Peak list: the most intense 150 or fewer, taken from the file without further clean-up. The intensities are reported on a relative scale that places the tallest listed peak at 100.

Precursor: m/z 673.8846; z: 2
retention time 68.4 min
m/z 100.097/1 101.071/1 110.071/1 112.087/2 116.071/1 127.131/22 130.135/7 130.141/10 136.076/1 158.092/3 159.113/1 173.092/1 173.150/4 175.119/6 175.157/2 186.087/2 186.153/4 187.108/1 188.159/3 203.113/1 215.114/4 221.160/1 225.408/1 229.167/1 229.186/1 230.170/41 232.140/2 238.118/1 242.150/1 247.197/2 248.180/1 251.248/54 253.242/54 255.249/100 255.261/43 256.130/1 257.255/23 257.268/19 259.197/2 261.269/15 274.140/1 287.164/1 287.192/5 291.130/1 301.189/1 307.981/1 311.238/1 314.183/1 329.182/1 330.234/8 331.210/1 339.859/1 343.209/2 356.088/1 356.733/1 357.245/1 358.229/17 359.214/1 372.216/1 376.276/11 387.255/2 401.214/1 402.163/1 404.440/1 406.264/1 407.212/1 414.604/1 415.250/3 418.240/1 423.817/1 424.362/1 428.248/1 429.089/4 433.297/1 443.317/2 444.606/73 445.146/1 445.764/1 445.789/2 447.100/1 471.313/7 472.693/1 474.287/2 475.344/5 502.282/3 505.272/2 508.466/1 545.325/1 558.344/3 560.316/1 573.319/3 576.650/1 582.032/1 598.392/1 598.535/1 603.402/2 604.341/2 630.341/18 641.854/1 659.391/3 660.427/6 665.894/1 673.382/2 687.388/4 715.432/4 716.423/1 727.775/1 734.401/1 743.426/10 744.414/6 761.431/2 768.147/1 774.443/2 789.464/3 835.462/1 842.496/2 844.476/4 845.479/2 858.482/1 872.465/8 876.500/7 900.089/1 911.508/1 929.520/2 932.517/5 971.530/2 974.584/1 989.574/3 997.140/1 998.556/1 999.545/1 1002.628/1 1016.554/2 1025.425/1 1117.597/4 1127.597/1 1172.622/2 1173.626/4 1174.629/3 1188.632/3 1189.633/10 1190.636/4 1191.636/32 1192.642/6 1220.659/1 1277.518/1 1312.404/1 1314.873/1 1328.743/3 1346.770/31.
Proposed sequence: (+229.16)-GQSAGIVSSVGR
Certainty: strong
Modifications: a TMT 6/10/11-plex tag on the N-terminus
Molecular formula: C53[13C]4H100N17[15N]O19
Calculated mass: 1345.7517 Da
Mass error: +2.2 ppm
Matched intensity: 21%
Bonds covered: 11 of 11
Protein match: Inter-alpha-trypsin inhibitor heavy chain 3b, tandem duplicate 1 (A0A3Q2ECL5)
Protein positions: 136-147
Species: Cyprinodon variegatus
Neutral mass: 1345.755 Da
Interpreted peaks: cleaved tag = 230.170, reporter = 127.131, b5 = 630.341, b6 = 743.426, reporter = 130.141, reporter = 130.135, y1 = 175.119, y10 = 932.517, b1 = 287.192, a6 = 715.432, y2-17 = 215.114, b2 = 415.250, b4 = 573.319, b3 = 502.282, y1-17 = 158.092, b9 = 1016.554, a1 = 259.197, b7 = 842.496, a3 = 474.287, a2 = 387.255, y6 = 604.341, y2 = 232.140, y8 = 774.443, imm R-17 = 112.087, b8 = 929.520, y5 = 505.272, y3 = 331.210, a4 = 545.325, y4 = 418.240, b9-18 = 998.556, imm Q = 101.071, b8-18 = 911.508, y3-17 = 314.183, y4-17 = 401.214, y7^2 = 359.214
Likely co-fragmented peptide: (+229.16)-QLSEGQVK(+229.16) [z=2] - y1 = 376.276, b2 = 471.313, y2 = 475.344, b3 = 558.344, y3 = 603.402, y4 = 660.427, b4 = 687.388, b5 = 744.414, y5 = 789.464, b6 = 872.465, y6 = 876.500, b7 = 971.530

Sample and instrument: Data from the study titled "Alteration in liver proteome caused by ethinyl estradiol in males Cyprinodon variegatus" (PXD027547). Sample organism: Cyprinodon variegatus. Conditions of this sample: run type: fraction series; material: liver; sex: male; TMT mix: 5 ethinyl estradiol 100 ng/L pools and 5 solvent control (DMSO) pools; time: 7 days exposure. The peptides come from proteins digested with trypsin. What were the spectra measured on? LTQ Orbitrap Elite.